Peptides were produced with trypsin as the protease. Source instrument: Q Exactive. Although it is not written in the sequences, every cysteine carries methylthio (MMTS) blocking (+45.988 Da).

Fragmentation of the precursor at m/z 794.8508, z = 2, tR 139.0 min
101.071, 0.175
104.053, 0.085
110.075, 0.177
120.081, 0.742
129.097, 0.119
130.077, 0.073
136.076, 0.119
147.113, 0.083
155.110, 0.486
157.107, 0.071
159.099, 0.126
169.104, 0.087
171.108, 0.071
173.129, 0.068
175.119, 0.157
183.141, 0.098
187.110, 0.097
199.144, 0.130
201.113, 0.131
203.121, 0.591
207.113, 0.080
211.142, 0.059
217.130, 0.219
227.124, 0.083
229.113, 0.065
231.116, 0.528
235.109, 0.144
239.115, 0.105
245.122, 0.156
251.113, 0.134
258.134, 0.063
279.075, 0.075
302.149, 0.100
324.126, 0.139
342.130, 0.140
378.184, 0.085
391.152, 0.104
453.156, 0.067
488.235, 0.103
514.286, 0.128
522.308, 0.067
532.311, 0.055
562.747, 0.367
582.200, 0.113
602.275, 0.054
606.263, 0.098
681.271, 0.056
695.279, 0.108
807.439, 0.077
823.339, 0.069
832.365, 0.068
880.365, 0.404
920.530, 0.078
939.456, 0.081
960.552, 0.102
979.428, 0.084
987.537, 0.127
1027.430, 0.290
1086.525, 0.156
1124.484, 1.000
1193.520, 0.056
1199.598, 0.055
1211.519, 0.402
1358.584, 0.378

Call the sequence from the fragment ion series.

At charge 2+, a precursor m/z of 794.8508 gives a neutral mass of 1587.687 Da.

y ions read from the C-terminal end; the starting point is water plus a proton (19.018):
y1 175.119: +156.101 = R
y3 453.156: +278.037 = a gap that could be C(+45.99) + E
y4 582.200: +129.044 = E
y5 695.279: +113.079 = L/I
y6 823.339: +128.060 = Q
y7 880.365: +57.026 = G
y8 1027.430: +147.065 = F
y9 1124.484: +97.054 = P
y10 1211.519: +87.035 = S
y11 1358.584: +147.065 = F
Step from the last y ion to MH+: 230.11 = a gap that could be M + V

b series read N-terminus first; origin at a proton (1.007):
b2 231.116: +230.109 = a gap that could be E + T, or M + V
b3 378.184: +147.068 = F

Putting the steps together: [gap 230.109]FSPFGQLE[gap 278.037]R. This is not a full sequence. I and L are not distinguished.

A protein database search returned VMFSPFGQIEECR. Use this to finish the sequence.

- VM: calculated 230.109, observed 230.109
- EC[Methylthio]: calculated 278.039, observed 278.037
Whole peptide: calculated 1587.688 Da, measured 1587.687.

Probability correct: 99%
Annotation: 101.071: Imm-Q, 104.053: Imm-M, 120.081: Imm-F, 157.107: y1-H2O, 175.119: y1, 203.121: a2, 207.113: internal FS-CO, 231.116: b2, 235.109: internal FS, 302.149: internal PFG, 378.184: b3, 453.156: y3, 562.747: y9(2+), 582.200: y4, 606.263: y10(2+), 695.279: y5, 823.339: y6, 880.365: y7, 1027.430: y8, 1124.484: y9, 1193.520: y10-H2O, 1211.519: y10, 1358.584: y11